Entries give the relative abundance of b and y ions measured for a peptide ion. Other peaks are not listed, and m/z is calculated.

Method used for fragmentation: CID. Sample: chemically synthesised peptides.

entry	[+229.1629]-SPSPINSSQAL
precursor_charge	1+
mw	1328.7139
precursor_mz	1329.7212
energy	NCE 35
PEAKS
501.2870,14.0 [b(3)]
619.3046,2.0 [y(6)]
711.4238,28.0 [b(5)]
825.4668,34.0 [b(6)]
829.4414,23.0 [y(8)]
912.4988,26.0 [b(7)]
916.4734,2.0 [y(9)]
999.5308,26.0 [b(8)]
1013.5262,65.0 [y(10)]
1127.5895,86.0 [b(9)]
1198.6266,100.0 [b(10)]

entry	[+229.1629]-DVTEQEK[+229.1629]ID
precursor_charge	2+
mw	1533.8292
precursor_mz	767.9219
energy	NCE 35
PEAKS
345.1971,19.0 [b(1)]
444.2656,9.0 [b(2)]
545.3132,7.0 [b(3)]
546.2927,3.0 [y(7)++]
604.3867,19.0 [y(3)]
644.8611,99.0 [b(7)++]
674.3558,21.0 [b(4)]
701.4031,100.0 [b(8)++]
733.4293,9.0 [y(4)]
802.4144,8.0 [b(5)]
861.4879,12.0 [y(5)]
931.4570,17.0 [b(6)]
990.5305,7.0 [y(6)]
1091.5781,15.0 [y(7)]
1190.6466,12.0 [y(8)]
1288.7148,2.0 [b(7)]

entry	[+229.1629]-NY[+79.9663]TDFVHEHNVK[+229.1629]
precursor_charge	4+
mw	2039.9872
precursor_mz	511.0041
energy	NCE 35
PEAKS
238.1757,1.0 [y(2)++]
242.8202,1.0 [y(4)+++]
295.1972,8.0 [y(3)++]
331.5207,15.0 [y(6)+++]
344.2131,5.0 [b(1)]
363.7266,5.0 [y(4)++]
364.5435,7.0 [y(7)+++]
376.2757,100.0 [y(1)]
413.5663,52.0 [y(8)+++]
428.2479,9.0 [y(5)++]
451.9086,2.0 [y(9)+++]
475.3441,33.0 [y(2)]
484.8764,21.0 [b(9)+++]
485.5912,8.0 [y(10)+++]
496.7774,57.0 [y(6)++]
522.8907,75.0 [b(10)+++]
546.3116,76.0 [y(7)++]
555.9135,42.0 [b(11)+++]
566.6011,2.0 [y(11)+++]
587.2428,10.0 [b(2)]
589.3871,11.0 [y(3)]
593.7602,9.0 [b(7)++]
619.8458,9.0 [y(8)++]
658.2815,14.0 [b(8)++]
677.3593,11.0 [y(9)++]
688.2905,15.0 [b(3)]
726.8110,44.0 [b(9)++]
727.8831,21.0 [y(10)++]
783.8325,18.0 [b(10)++]
803.3174,38.0 [b(4)]
950.3858,9.0 [b(5)]
1049.4542,2.0 [b(6)]
1315.5558,2.0 [b(8)]

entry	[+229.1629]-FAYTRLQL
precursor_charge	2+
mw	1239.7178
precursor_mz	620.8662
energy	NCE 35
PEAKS
260.1605,3.4 [y(2)]
265.1765,5.7 [y(4)++]
373.2445,1.1 [y(3)]
377.2386,22.7 [b(1)]
432.7505,1.1 [y(7)++]
434.7476,43.2 [b(5)++]
448.2757,21.6 [b(2)]
491.2896,14.8 [b(6)++]
529.3456,4.5 [y(4)]
555.3189,100.0 [b(7)++]
611.3391,52.3 [b(3)]
630.3933,9.1 [y(5)]
712.3867,12.5 [b(4)]
793.4567,20.5 [y(6)]
864.4938,50.0 [y(7)]
868.4879,2.3 [b(5)]
981.5719,2.3 [b(6)]